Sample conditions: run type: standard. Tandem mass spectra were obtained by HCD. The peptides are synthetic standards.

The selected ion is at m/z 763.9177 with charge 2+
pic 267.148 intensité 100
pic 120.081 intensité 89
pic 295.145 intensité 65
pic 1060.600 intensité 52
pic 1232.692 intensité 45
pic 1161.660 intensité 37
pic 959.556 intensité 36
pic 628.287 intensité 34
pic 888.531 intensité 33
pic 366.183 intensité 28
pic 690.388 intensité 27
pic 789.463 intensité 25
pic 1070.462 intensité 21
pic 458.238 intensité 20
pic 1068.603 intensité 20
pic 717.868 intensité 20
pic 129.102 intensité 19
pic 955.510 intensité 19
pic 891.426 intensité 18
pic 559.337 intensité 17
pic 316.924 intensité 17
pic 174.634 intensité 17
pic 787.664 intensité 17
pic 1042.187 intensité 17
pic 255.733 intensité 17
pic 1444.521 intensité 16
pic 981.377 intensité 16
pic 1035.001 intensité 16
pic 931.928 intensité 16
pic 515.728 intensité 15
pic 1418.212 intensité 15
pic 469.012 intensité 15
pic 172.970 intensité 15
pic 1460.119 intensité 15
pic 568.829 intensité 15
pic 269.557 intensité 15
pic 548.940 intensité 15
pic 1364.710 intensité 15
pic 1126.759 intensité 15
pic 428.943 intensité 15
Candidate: FFATTAVVMAEVLK
Estimated confidence: near certain
Elemental formula: C72H115N15O19S; Theoretical neutral mass: 1525.8214 Da; Error: -0.4 ppm; Explained intensity: 55%; Neutral mass: 1525.821 Da
Identified fragments:
- y5, 559.337
- y6, 690.388
- y7, 789.463
- y8, 888.531
- y9, 959.556
- y10, 1060.600
- y11, 1161.660
- y12, 1232.692
- b2, 295.145
- b3, 366.183
- y1-H2O, 129.102
- a2, 267.148
- immonium F, 120.081